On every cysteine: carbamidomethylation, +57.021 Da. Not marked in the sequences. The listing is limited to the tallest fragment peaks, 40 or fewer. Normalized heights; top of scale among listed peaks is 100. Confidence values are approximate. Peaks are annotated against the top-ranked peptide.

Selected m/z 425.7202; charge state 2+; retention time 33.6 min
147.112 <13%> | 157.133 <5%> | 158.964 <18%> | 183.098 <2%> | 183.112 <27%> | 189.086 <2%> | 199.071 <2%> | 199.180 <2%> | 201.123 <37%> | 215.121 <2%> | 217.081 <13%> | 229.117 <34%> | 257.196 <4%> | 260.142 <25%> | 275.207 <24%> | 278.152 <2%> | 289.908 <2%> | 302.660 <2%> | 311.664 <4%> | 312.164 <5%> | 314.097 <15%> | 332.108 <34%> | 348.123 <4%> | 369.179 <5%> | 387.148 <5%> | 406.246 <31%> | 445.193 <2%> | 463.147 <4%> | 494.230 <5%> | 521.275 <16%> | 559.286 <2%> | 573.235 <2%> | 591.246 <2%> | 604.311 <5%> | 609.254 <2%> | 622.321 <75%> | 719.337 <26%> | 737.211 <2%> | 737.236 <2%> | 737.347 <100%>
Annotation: 147.112 = y1, 275.207 = y2, 406.246 = y3, 521.275 = y4, 622.321 = y5, 311.664 = y5(2+), 737.347 = y6, 369.179 = y6(2+), 229.117 = b2, 445.193 = b4, 257.196 = y2-H2O, 604.311 = y5-H2O, 302.660 = y5-H2O(2+), 719.337 = y6-H2O, 201.123 = a2, 189.086 = DT-CO internal, 199.071 = DT-H2O internal, 217.081 = DT internal, 260.142 = MK internal, 314.097 = DTD-H2O internal, 332.108 = DTD internal, 348.123 = TDM internal, 463.147 = DTDM internal
Putative IDs: {"LDTDMKK": "near certain"}
Modified residues: none
Molecular formula: C35H63N9O13S
Theoretical neutral mass: 849.4266 Da
Matched intensity: 85%
Bonds covered: 6 of 6
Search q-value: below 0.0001
Order not fixed by the main ion series: none

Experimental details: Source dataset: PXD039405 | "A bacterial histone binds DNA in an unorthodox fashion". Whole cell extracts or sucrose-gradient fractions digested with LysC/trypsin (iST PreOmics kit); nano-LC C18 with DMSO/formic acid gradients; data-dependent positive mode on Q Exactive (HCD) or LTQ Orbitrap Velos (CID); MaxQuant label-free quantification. Sample conditions: organism: Bdellovibrio bacteriovorus; material: cells; extract: whole cell extract; method: Q Exactive, HCD, 120 min gradient. The protease here was trypsin. MS/MS fragmentation: HCD.